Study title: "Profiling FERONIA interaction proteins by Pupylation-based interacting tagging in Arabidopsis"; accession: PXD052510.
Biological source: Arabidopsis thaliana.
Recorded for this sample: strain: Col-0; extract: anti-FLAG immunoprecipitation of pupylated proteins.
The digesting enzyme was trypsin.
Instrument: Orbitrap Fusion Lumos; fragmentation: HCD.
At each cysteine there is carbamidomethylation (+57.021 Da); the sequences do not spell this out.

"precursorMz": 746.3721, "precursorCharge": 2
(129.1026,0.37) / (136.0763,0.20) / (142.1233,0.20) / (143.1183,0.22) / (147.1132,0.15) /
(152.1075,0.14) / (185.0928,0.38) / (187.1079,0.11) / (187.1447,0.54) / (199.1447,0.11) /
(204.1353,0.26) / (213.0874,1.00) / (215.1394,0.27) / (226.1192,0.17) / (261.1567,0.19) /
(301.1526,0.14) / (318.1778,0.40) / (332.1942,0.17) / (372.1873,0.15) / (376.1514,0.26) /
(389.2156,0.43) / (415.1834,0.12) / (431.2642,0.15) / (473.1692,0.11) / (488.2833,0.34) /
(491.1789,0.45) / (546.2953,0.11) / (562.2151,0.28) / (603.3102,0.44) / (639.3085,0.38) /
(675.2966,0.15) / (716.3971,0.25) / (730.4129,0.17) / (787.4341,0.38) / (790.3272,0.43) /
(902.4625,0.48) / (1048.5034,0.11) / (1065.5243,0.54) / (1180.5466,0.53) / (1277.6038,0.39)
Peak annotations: no ion series assigned
Best hit: no confident match
Observed mass: 1490.730 Da